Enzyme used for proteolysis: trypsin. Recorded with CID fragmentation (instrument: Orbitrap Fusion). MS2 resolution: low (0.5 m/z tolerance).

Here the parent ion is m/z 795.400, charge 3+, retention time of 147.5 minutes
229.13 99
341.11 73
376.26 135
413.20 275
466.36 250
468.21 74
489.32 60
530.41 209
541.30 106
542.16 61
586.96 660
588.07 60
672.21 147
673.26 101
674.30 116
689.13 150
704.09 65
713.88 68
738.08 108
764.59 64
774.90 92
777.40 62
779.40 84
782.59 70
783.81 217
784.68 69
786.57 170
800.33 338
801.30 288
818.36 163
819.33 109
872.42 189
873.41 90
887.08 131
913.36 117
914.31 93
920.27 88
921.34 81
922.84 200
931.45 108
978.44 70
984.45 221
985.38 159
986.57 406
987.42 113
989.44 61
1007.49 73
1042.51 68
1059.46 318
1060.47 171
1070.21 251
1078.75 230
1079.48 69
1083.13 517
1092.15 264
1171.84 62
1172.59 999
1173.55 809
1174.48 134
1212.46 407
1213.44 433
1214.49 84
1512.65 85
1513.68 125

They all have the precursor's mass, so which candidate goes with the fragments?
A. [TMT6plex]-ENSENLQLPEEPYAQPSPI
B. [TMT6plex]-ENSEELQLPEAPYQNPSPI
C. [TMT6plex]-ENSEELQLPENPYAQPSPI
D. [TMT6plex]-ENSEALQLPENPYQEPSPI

C; [TMT6plex]-ENSEELQLPENPYAQPSPI. Matching the b and y ions to the spectrum gives 7 for A, 9 for B, 13 for C and 6 for D.

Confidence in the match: very strong, 99%
Assignments: {"229.13": "y2", "413.20": "y4", "466.36": "b6²⁺", "530.41": "b7²⁺", "541.30": "y5", "586.96": "b8²⁺", "672.21": "b4-NH3", "800.33": "b5-H2O", "818.36": "b5", "819.33": "b5 13C", "872.42": "y8", "873.41": "y8 13C", "887.08": "b13²⁺", "913.36": "b6-H2O or b14-H2O²⁺", "922.84": "b14²⁺", "931.45": "b6", "986.57": "b15²⁺ or y9", "1042.51": "b7-NH3", "1059.46": "b7", "1060.47": "b7 13C", "1078.75": "b17²⁺", "1172.59": "b8", "1173.55": "b8 13C", "1212.46": "y11", "1512.65": "b11"}